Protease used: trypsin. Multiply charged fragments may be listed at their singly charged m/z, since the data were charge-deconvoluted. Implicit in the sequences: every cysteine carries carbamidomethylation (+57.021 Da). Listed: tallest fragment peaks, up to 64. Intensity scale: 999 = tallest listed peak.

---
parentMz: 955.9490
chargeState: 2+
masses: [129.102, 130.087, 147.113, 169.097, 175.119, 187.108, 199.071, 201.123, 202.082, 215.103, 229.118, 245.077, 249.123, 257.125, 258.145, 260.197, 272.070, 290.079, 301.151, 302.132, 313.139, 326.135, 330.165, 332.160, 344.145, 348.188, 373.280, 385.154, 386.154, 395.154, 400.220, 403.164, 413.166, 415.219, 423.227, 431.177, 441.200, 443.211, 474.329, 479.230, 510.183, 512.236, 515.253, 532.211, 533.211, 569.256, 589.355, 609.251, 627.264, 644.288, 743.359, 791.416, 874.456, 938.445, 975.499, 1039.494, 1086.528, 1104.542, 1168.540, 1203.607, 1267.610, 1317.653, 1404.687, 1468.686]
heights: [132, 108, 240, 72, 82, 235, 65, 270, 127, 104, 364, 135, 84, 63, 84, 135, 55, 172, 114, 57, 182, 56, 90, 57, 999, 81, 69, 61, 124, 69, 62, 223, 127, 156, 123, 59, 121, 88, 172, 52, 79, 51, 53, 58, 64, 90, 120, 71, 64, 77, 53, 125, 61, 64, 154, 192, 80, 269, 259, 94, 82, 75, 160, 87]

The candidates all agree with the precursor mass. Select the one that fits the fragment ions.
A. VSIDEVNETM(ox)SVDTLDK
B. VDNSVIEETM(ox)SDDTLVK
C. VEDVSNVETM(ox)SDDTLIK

Candidate C. In terms of matched b and y ions, the counts are 3 for A, 3 for B and 16 for C.

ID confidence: high
Ion assignments: 129.10 is y1-H2O; 130.09 is y1-NH3; 147.11 is y1; 169.10 is int(VS-H2O); 187.11 is int(VS); 201.12 is a2; 202.08 is int(SN); 215.10 is int(DV); 229.12 is b2; 245.08 is int(ED); 260.20 is y2; 301.15 is int(VSN); 302.13 is int(DVS); 326.14 is b3-H2O; 330.17 is int(VET); 344.15 is b3; 373.28 is y3; 400.22 is int(VSNV); 415.22 is a4; 431.18 is int(EDVS); 443.21 is b4; 474.33 is y4; 512.24 is b5-H2O; 589.36 is y5; 627.26 is b6-NH3; 644.29 is b6; 743.36 is b7; 791.42 is y7; 874.46 is y8-CH4SO; 938.45 is y8; 975.50 is y9-CH4SO; 1039.49 is y9; 1104.54 is y10-CH4SO; 1168.54 is y10; 1203.61 is y11-CH4SO; 1267.61 is y11; 1317.65 is y12-CH4SO; 1404.69 is y13-CH4SO; 1468.69 is y13